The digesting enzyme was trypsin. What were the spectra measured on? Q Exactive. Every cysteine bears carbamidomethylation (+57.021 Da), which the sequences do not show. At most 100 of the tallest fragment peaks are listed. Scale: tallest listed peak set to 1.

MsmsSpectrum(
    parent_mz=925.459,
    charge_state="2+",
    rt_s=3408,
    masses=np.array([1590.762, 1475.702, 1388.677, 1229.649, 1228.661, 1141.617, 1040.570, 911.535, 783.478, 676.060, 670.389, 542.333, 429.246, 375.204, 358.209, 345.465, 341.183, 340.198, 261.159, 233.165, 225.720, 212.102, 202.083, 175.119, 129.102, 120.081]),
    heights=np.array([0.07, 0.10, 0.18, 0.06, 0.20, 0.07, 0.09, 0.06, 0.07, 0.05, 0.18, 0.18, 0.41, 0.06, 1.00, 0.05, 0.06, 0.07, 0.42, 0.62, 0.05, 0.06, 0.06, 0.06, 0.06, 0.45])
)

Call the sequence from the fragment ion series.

With m/z 925.459 and charge 2+, the precursor has a neutral mass of 1848.903 Da.

y series, read from the C-terminus, beginning at water plus a proton (19.018):
y 358.209: +339.191 = a gap of unknown composition
y 429.246: +71.037 = A
y 542.333: +113.087 = L/I
y 670.389: +128.056 = Q
y 783.478: +113.089 = L/I
y 911.535: +128.057 = Q
y 1040.570: +129.035 = E
y 1141.617: +101.047 = T
y 1228.661: +87.044 = S
y 1388.677: +160.016 = C(+57.02)
y 1475.702: +87.025 = S
Delta mass, final y ion to intact peptide (MH+): 374.21 = a gap of unknown composition

The b ions, taken from the N-terminus, build up from a proton (1.007):
b2 261.159: +260.152 = a gap (could be F + L/I, in either order)
b3 375.204: +114.045 = N

From these steps alone: <260.152>NSCSTEQLQLA<339.191>. Any L could be I.

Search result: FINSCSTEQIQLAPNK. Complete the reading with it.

The gap of 260.152 is FI, calculated 260.152.
The gap of 339.191 is PNK, calculated 339.191.
Its calculated mass is 1848.904 Da, and the precursor gives 1848.903.

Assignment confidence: very strong, 99%
Peaks accounted for:
| m/z | ion |
|---|---|
| 120.08 | immonium F |
| 129.10 | y1-H2O |
| 202.08 | internal-NS |
| 212.10 | internal-PN |
| 233.17 | a2 |
| 261.16 | b2 |
| 340.20 | y3-H2O |
| 341.18 | y3-NH3 |
| 358.21 | y3 |
| 375.20 | b3 |
| 429.25 | y4 |
| 542.33 | y5 |
| 670.39 | y6 |
| 783.48 | y7 |
| 911.54 | y8 |
| 1040.57 | y9 |
| 1141.62 | y10 |
| 1228.66 | y11 |
| 1388.68 | y12 |
| 1475.70 | y13 |